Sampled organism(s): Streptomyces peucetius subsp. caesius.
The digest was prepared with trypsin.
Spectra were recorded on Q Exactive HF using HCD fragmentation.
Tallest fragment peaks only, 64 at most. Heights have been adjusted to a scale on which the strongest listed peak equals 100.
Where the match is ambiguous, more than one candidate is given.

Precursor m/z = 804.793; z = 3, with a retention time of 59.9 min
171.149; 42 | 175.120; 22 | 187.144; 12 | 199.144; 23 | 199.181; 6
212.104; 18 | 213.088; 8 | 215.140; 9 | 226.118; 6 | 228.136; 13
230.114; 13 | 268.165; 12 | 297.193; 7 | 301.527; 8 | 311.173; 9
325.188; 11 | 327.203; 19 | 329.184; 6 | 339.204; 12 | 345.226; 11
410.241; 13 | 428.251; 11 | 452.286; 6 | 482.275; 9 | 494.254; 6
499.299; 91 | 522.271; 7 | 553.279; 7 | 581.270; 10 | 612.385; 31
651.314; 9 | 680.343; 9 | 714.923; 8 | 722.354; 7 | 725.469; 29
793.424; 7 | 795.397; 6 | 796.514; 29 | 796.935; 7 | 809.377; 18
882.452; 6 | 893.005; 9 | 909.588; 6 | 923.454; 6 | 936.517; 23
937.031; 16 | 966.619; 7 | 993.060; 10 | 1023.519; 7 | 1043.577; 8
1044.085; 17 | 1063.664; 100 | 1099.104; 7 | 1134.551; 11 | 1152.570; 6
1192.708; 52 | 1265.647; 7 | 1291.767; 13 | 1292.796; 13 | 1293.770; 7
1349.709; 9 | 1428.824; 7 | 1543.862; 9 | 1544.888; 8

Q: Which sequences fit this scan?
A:
  VVQTLSAGIDHVEPGLALLPAGVR 99%

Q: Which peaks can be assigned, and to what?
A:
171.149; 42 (a2) | 175.120; 22 (y1) | 187.144; 12 (internal TL-CO) | 199.144; 23 (b2) | 199.181; 6 (?)
212.104; 18 (internal QT-H2O) | 213.088; 8 (?) | 215.140; 9 (internal TL) | 226.118; 6 (internal PAG) | 228.136; 13 (internal VQ)
230.114; 13 (internal QT) | 268.165; 12 (internal PGL) | 297.193; 7 (?) | 301.527; 8 (?) | 311.173; 9 (internal VQT-H2O)
325.188; 11 (internal PAGV) | 327.203; 19 (b3) | 329.184; 6 (internal VQT) | 339.204; 12 (internal PGLA) | 345.226; 11 (?)
410.241; 13 (b4-H2O) | 428.251; 11 (b4) | 452.286; 6 (internal PGLAL) | 482.275; 9 (y5-NH3) | 494.254; 6 (?)
499.299; 91 (y5) | 522.271; 7 (?) | 553.279; 7 (?) | 581.270; 10 (?) | 612.385; 31 (y6)
651.314; 9 (?) | 680.343; 9 (?) | 714.923; 8 (y14^2) | 722.354; 7 (?) | 725.469; 29 (y7)
793.424; 7 (?) | 795.397; 6 (?) | 796.514; 29 (y8) | 796.935; 7 (?) | 809.377; 18 (?)
882.452; 6 (?) | 893.005; 9 (y18^2) | 909.588; 6 (y9) | 923.454; 6 (?) | 936.517; 23 (y19^2)
937.031; 16 (?) | 966.619; 7 (y10) | 993.060; 10 (y20^2) | 1023.519; 7 (?) | 1043.577; 8 (y21^2)
1044.085; 17 (y21^2 13C) | 1063.664; 100 (y11) | 1099.104; 7 (y22-NH3^2) | 1134.551; 11 (?) | 1152.570; 6 (?)
1192.708; 52 (y12) | 1265.647; 7 (?) | 1291.767; 13 (y13) | 1292.796; 13 (?) | 1293.770; 7 (?)
1349.709; 9 (b13) | 1428.824; 7 (y14) | 1543.862; 9 (y15) | 1544.888; 8 (?)

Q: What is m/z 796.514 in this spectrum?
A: You are looking at y8 at m/z 796.514, which corresponds to the last 8 residues (ALLPAGVR), charge 1+.

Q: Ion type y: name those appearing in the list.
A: y1, y5, y6, y7, y8, y9, y10, y11, y12, y13, y14, y15, y18, y19, y20 and y21.